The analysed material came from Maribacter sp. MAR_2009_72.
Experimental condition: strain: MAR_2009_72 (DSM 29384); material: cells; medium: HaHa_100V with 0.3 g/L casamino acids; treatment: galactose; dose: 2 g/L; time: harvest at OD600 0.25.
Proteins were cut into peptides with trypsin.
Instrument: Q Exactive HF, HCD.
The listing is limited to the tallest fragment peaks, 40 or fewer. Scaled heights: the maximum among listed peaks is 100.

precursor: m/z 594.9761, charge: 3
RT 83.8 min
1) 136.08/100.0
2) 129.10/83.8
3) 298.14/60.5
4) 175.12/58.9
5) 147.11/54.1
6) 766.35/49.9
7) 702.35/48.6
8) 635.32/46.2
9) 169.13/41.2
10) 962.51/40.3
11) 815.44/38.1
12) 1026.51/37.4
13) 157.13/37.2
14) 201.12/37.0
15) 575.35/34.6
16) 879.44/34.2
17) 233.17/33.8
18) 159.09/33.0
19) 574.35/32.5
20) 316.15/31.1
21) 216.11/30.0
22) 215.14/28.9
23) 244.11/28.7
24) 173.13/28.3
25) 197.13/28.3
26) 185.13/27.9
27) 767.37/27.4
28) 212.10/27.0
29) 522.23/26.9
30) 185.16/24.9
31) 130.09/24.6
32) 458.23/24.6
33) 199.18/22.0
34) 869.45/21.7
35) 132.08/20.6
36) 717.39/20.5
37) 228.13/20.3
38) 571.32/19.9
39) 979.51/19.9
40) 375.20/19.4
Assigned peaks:
  298.14 b3-H2O
  175.12 y1
  766.35 y6
  635.32 y5
  962.51 y8-CH4SO
  815.44 y7-CH4SO
  1026.51 y8
  879.44 y7
  316.15 b3
  522.23 y4
  458.23 y4-CH4SO
  571.32 y5-CH4SO
  375.20 y3
Top candidate: DSLVGTALFLMLM(ox)AER [0.99]
Mods: oxidation on M13 | Elemental formula: C78H131N19O24S2 | Theoretical neutral mass: 1781.9056 Da | Error: +0.5 ppm | Precursor neutral mass: 1781.906 Da | Stretches of unproven order: D1-L3, V4-L8, A14-E15